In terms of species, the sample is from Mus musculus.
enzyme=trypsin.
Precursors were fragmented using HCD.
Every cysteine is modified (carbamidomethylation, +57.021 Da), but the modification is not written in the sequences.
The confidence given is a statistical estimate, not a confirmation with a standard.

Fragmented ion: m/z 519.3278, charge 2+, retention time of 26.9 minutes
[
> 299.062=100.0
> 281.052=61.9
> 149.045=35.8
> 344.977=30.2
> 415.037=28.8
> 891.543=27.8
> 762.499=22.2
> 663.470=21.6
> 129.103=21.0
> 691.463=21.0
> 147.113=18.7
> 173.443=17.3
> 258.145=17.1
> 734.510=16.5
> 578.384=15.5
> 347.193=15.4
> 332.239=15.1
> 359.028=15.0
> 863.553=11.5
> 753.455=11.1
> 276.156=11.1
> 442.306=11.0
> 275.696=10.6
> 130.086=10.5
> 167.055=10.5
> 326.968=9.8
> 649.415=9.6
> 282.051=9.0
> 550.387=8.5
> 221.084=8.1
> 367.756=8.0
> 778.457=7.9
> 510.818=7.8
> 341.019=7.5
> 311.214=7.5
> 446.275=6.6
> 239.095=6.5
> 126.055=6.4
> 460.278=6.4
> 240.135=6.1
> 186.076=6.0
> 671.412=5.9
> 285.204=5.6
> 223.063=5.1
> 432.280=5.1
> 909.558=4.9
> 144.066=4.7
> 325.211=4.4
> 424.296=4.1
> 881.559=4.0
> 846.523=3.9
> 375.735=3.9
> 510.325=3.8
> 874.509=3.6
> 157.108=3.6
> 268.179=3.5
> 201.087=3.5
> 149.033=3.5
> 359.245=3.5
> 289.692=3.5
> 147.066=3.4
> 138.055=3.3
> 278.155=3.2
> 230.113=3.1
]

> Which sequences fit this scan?
1) RKPPVIAEK - near certain

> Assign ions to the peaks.
147.113 (y1), 276.156 (y2), 347.193 (y3), 460.278 (y4), 753.455 (y7), 285.204 (b2), 578.384 (b5), 289.692 (b5^2+), 691.463 (b6), 762.499 (b7), 891.543 (b8), 446.275 (b8^2+), 129.103 (y1-H2O), 130.086 (y1-NH3), 258.145 (y2-H2O), 268.179 (b2-NH3), 874.509 (b8-NH3), 550.387 (a5), 663.470 (a6), 734.510 (a7), 863.553 (a8), 510.325 (prec-H2O^2+), 510.818 (prec-NH3^2+)

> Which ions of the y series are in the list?
y1, y2, y3, y4 and y7.